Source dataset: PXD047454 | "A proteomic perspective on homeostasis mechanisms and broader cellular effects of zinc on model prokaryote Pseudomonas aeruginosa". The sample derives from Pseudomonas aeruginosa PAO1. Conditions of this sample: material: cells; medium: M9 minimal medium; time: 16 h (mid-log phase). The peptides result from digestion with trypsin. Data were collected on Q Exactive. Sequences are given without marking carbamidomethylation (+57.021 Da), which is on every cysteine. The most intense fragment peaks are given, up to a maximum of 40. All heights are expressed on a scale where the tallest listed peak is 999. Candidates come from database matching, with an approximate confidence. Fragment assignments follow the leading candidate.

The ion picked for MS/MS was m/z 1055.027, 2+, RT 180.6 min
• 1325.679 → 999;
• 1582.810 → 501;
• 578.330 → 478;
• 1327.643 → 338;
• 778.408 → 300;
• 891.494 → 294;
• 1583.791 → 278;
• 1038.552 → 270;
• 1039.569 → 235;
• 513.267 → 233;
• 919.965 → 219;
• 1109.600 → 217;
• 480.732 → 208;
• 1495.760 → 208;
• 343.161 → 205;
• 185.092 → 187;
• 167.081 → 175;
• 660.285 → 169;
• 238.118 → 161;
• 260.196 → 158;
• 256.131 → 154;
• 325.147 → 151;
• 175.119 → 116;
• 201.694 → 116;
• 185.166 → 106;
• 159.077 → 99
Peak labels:
ion	m/z
y2 +LK	260.20
y5 +NGF	578.33
y7 +AE	778.41
y8 +L	891.49
y9 +F	1038.55
y10 +A	1109.60
y12 +SE	1325.68
y14 +GI	1495.76
y15 +S	1582.81
internal SA	159.08
internal PS-H2O	167.08
internal PS	185.09
internal PSA-H2O	238.12
internal PSA	256.13
internal PSAS	343.16
internal PSASGI	513.27
Call: AAEPSASGISEAFLAENGFLK (fairly confident, 90%)
Modifications: none
Elemental formula: C94H145N23O32
Monoisotopic mass: 2108.0426 Da
Intensity explained: 71%
Backbone bonds with an ion: 9 of 20
From protein: Riboflavin synthase (ribC, Q9HWX3)
Protein's organism: Pseudomonas aeruginosa